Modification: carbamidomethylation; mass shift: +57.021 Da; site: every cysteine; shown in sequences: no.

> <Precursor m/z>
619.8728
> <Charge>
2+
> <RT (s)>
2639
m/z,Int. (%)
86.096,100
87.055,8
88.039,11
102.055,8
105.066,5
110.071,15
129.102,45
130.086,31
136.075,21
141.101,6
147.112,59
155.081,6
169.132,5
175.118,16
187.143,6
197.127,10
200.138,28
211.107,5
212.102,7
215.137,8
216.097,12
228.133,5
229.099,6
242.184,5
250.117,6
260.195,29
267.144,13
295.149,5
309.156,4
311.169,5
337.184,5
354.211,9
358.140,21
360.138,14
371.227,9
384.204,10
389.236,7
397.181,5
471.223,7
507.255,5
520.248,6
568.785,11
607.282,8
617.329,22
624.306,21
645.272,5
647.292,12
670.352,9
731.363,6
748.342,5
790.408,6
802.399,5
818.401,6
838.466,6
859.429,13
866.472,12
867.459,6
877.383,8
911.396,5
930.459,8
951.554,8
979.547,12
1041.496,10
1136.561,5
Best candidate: ADREVVPVLLK [99%]
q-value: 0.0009
Source protein: Gamma-glutamyl phosphate reductase (proA, A0A0K2GFW8)
Taxon: Nitrospira moscoviensis
Neutral mass: 1237.731 Da
What each peak is:
immonium L/I	86.096
immonium D	88.039
immonium E	102.055
y_1-H2O	129.102
y_1-NH3	130.086
y_1	147.112
y_2-H2O	242.184
y_2	260.195
b_7^2	384.204
b_6	670.352
b_8	866.472
a_9	951.554
b_9	979.547

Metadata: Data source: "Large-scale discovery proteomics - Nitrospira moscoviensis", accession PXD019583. Sample origin: Nitrospira moscoviensis. Sample conditions: run type: fraction series; strain: M-1; genome: NZ_CP011801.1; material: cells; medium: NOB mineral salts medium with nitrite; setting: membrane bioreactor, steady state; extract: soluble protein fraction, high pH reversed-phase fractionated; fraction: high pH fraction 4. Proteins were cut into peptides with trypsin. Run on Q Exactive.